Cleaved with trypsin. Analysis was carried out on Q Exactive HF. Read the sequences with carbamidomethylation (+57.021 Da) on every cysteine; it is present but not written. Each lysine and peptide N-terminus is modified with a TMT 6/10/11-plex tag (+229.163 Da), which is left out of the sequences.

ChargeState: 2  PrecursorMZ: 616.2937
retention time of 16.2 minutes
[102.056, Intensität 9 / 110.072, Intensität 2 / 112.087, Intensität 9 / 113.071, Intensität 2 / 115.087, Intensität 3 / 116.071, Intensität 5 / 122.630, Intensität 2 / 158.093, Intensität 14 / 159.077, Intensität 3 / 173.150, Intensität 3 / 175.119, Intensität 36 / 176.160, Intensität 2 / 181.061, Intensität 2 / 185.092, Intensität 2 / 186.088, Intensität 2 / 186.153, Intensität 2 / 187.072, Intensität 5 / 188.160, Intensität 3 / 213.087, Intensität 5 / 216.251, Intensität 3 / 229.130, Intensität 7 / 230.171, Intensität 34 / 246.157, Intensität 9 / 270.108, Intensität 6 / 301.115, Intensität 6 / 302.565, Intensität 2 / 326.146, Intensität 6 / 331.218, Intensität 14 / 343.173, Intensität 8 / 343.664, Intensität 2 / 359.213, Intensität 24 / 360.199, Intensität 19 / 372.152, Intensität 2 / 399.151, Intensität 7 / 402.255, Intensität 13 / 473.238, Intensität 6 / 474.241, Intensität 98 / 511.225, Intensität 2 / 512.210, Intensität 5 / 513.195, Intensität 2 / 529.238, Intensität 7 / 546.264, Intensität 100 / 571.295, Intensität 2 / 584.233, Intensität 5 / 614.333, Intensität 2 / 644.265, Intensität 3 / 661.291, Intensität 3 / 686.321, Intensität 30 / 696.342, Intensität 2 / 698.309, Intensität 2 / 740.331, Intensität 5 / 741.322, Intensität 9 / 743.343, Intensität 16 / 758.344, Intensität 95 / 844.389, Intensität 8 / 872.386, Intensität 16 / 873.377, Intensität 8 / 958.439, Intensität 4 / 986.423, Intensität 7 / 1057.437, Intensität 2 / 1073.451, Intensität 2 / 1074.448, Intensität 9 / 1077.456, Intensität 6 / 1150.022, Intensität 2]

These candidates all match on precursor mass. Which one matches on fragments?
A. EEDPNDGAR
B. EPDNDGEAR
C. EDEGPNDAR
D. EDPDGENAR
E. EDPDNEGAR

Select D (EDPDGENAR). b and y ion matches: 5 for A, 7 for B, 7 for C, 14 for D and 11 for E.

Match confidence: almost certain, 99%
Fragment matches:
175.119  y1 +R
246.157  y2 +A
360.199  y3 +N
546.264  y5 +GE
661.291  y6 +D
758.344  y7 +P
873.377  y8 +D
359.213  b1 +E
474.241  b2 +D
571.295  b3 +P
686.321  b4 +D
743.343  b5 +G
872.386  b6 +E
986.423  b7 +N
158.093  y1-NH3
229.130  y2-NH3
343.173  y3-NH3
529.238  y5-NH3
644.265  y6-NH3
740.331  y7-H2O
741.322  y7-NH3
331.218  a1
844.389  a6
958.439  a7
159.077  int(GE-CO)
185.092  int(DP-CO)
186.088  int(NA)
187.072  int(GE)
213.087  int(DP)
270.108  int(PDG)
301.115  int(GEN)
372.152  int(GENA)
399.151  int(PDGE)
513.195  int(PDGEN)
584.233  int(PDGENA)
102.056  imm. E
112.087  imm. R-NH3
230.171  intact tag